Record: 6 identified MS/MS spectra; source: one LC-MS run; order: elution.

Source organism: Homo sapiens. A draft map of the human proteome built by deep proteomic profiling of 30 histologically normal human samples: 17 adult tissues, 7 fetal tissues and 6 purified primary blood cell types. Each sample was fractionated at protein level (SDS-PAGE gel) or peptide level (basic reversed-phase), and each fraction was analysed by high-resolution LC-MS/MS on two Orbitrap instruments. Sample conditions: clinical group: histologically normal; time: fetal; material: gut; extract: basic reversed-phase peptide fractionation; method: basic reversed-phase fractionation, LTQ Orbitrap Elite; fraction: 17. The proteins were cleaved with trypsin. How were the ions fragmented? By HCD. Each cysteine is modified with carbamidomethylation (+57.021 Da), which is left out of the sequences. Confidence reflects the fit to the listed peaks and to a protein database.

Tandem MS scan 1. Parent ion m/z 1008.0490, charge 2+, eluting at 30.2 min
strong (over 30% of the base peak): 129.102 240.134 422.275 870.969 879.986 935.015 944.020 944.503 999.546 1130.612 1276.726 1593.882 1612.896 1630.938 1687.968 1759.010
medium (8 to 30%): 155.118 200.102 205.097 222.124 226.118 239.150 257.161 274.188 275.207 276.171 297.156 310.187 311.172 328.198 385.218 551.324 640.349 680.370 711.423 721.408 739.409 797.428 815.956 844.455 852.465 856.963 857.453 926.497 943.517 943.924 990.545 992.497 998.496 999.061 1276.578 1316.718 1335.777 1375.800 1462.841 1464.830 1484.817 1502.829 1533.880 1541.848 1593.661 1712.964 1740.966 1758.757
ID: KQAGPASVPLRTEEEFKK, 0.99
Backbone bonds with an ion: 11 of 17
From protein: Protein disulfide-isomerase A3 (PDIA3, P30101)
Fragment matches: y1-H2O = 129.102 | b2-H2O = 239.150 | b2-NH3 = 240.134 | b2 = 257.161 | y2 = 275.207 | internal FK = 276.171 | internal AGPA = 297.156 | b3-H2O = 310.187 | b3-NH3 = 311.172 | b3 = 328.198 | b4 = 385.218 | y3 = 422.275 | y4 = 551.324 | b7 = 640.349 | y5 = 680.370 | a8 = 711.423 | b8-H2O = 721.408 | b8 = 739.409 | b15(2+) = 797.428 | y14(2+) = 815.956 | y15(2+) = 844.455 | y16-H2O(2+) = 870.969 | y16(2+) = 879.986 | b17-NH3(2+) = 926.497 | b17(2+) = 935.015 | y17(2+) = 944.020 | prec-H2O(2+) = 999.061 | prec-NH3(2+) = 999.546 | y10 = 1276.726 | y14-H2O = 1612.896 | y16-H2O = 1740.966

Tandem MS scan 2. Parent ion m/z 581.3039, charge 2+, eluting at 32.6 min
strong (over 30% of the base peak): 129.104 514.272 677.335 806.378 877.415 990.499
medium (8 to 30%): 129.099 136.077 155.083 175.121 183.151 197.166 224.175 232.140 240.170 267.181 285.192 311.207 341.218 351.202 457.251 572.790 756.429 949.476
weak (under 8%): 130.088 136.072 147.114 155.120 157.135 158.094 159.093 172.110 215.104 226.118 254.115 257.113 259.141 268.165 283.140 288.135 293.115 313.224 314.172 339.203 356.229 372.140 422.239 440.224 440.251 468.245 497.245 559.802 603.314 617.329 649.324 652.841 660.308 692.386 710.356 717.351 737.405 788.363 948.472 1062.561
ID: (carb)-KLAEYGPQGR, 0.99
Backbone bonds with an ion: 8 of 9
From protein: Calcium-activated chloride channel regulator 1 (CLCA1, A8K7I4)
Fragment matches: Imm-Y = 136.077 | y1-NH3 = 158.094 | b1 = 172.110 | y1 = 175.121 | internal PQ = 226.118 | y2 = 232.140 | b2-H2O = 267.181 | b2-NH3 = 268.165 | internal GPQ = 283.140 | b2 = 285.192 | internal EY = 293.115 | internal LAE = 314.172 | b3-NH3 = 339.203 | b3 = 356.229 | y4-NH3 = 440.224 | y4 = 457.251 | b4-NH3 = 468.245 | y5-NH3 = 497.245 | y5 = 514.272 | prec-NH3(2+) = 572.790 | y6-NH3 = 660.308 | y6 = 677.335 | y7-H2O = 788.363 | y7 = 806.378 | y8 = 877.415 | y9 = 990.499

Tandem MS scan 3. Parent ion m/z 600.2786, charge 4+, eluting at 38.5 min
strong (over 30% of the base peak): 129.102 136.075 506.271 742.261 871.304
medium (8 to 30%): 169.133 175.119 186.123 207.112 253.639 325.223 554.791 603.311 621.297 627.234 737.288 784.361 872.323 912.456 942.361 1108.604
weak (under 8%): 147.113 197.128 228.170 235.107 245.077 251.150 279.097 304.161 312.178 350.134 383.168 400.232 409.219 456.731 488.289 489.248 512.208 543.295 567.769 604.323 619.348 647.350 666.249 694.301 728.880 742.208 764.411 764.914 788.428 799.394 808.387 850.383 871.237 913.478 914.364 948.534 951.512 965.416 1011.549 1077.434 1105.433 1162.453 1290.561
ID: (pyro)-QRDEDDEAYGKPVKYDPSFR, 0.99
Backbone bonds with an ion: 14 of 19
From protein: Choline transporter-like protein 4 (SLC44A4, Q53GD3)
Fragment matches: Imm-Y = 136.075 | internal PV-CO = 169.133 | y1 = 175.119 | internal GK = 186.123 | internal PV = 197.128 | internal AY-CO = 207.112 | internal VK = 228.170 | internal AY = 235.107 | internal DE = 245.077 | y4(2+) = 253.639 | internal YD = 279.097 | internal KPV = 325.223 | b3 = 383.168 | y3 = 409.219 | y7(2+) = 456.731 | internal PVKY = 488.289 | y4-NH3 = 489.248 | y4 = 506.271 | b4 = 512.208 | y9(2+) = 554.791 | internal PVKYD = 603.311 | y5 = 621.297 | b5 = 627.234 | y11(2+) = 647.350 | y12(2+) = 728.880 | b6 = 742.261 | y6 = 784.361 | b7 = 871.304 | y7 = 912.456

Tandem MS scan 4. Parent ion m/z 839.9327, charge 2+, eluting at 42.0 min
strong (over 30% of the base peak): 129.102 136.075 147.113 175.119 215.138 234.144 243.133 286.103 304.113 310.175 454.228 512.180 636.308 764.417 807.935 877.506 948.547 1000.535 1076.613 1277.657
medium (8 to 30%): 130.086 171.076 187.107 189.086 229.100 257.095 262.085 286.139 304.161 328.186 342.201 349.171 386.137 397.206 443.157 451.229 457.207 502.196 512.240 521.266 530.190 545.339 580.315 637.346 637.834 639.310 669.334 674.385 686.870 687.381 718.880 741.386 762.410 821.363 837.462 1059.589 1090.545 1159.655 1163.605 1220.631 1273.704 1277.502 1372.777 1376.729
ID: LEVNM(ox)QALKGQFER, 0.99
Backbone bonds with an ion: 6 of 13
From protein: Myosin-11 (MYH11, P35749)
Fragment matches: y1 = 175.119 | a2 = 215.138 | b2 = 243.133 | y2 = 304.161 | b3 = 342.201 | y3 = 451.229 | y5 = 636.308 | y11(2+) = 669.334 | prec-CH4SO(2+) = 807.935

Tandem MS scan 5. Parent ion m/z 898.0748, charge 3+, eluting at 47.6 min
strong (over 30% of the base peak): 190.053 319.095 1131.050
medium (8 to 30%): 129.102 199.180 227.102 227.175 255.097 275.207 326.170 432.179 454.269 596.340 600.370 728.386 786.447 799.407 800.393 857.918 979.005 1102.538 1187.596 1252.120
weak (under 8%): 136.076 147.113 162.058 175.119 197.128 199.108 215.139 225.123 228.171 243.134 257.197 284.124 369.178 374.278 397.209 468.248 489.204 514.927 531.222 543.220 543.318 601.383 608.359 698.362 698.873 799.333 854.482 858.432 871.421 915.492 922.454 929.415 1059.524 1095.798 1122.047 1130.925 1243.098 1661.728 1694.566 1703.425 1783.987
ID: (ac)-M(ox)ELGSCLEGGREAAEEEGEPEVKK, 0.99
Backbone bonds with an ion: 12 of 23
From protein: Tyrosyl-DNA phosphodiesterase 2 (TDP2, O95551)
Fragment matches: y1-H2O = 129.102 | y1 = 147.113 | a1 = 162.058 | b1 = 190.053 | internal EP-CO = 199.108 | internal EL-CO = 215.139 | internal EL-H2O = 225.123 | internal EP = 227.102 | internal VK = 228.171 | internal EL = 243.134 | b2-CH4SO = 255.097 | y2-H2O = 257.197 | y2 = 275.207 | internal GEP = 284.124 | b2 = 319.095 | internal PEV = 326.170 | y3 = 374.278 | b3 = 432.179 | internal PEVK = 454.269 | b4 = 489.204 | y5 = 600.370 | y7 = 786.447 | y16(2+) = 857.918 | y8 = 915.492 | y17(2+) = 922.454 | y23-H2O(2+) = 1243.098

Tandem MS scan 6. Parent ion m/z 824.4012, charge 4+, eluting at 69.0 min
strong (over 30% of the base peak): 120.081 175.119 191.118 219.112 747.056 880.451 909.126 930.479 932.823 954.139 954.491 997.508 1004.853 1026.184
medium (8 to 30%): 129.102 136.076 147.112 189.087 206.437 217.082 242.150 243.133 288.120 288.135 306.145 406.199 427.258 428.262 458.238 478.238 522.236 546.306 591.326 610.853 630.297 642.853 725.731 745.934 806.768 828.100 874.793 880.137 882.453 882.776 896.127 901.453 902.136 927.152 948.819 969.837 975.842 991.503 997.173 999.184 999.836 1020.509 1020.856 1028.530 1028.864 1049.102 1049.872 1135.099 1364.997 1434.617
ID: FASEASGYQDNIARLEEEIRHLKDEM(ox)AR, 0.90
Backbone bonds with an ion: 10 of 27
From protein: Desmin (DES, P17661)
Fragment matches: Imm-F = 120.081 | Imm-Y = 136.076 | y1 = 175.119 | a2 = 191.118 | b2 = 219.112 | internal ASE = 288.120 | b3-H2O = 288.135 | b3 = 306.145 | y4-CH4SO = 458.238 | y4 = 522.236 | y10(2+) = 642.853 | y18(3+) = 747.056 | y20(3+) = 828.100 | y21(3+) = 882.453 | y22(3+) = 901.453 | y24(3+) = 954.139 | y8-H2O = 997.508